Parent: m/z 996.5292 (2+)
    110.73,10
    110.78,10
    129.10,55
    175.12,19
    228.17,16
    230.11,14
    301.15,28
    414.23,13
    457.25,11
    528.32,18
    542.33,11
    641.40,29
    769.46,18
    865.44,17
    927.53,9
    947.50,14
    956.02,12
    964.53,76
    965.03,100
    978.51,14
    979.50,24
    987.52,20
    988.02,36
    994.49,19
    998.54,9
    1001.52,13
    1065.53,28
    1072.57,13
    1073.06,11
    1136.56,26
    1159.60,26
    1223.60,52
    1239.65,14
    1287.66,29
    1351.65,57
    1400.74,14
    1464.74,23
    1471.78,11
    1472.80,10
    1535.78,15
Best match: VKTQAIQSAAESTEM[+15.9949]LLR
Confidence: 99%
Modifications: oxidation on M15
Calculated mass: 1991.0357 Da
Intensity explained: 77%
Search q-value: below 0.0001
Fragment matches: 175.12 y1+, 228.17 b2+, 230.11 internal-TQ, 301.15 internal-TQA, 414.23 internal-TQAI, 528.32 b5+, 641.40 b6+, 769.46 b7+, 865.44 y7+, 927.53 b9+, 964.53 precursor-CH4SO++, 965.03 precursor-CH4SO++ isotope, 987.52 precursor-H2O++, 988.02 precursor-NH3++, 994.49 y8+, 1001.52 y9-CH4SO+, 1065.53 y9+, 1136.56 y10+, 1159.60 y11-CH4SO+, 1223.60 y11+, 1287.66 y12-CH4SO+, 1351.65 y12+, 1400.74 y13-CH4SO+, 1464.74 y13+, 1471.78 y14-CH4SO+, 1535.78 y14+

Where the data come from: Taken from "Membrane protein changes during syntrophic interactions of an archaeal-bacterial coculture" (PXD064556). Species in the dataset: Nitratidesulfovibrio vulgaris str. Hildenborough and Methanococcus maripaludis S2. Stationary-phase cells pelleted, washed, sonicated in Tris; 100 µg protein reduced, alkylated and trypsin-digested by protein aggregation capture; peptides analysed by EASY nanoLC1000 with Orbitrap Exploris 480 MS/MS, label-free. Conditions of this sample: treatment: monoculture; material: whole cells; medium: CCMA medium, anaerobic, 37 °C; time: stationary phase. Protein cleavage by trypsin. Spectra were acquired by HCD fragmentation; the instrument was Orbitrap Exploris 480.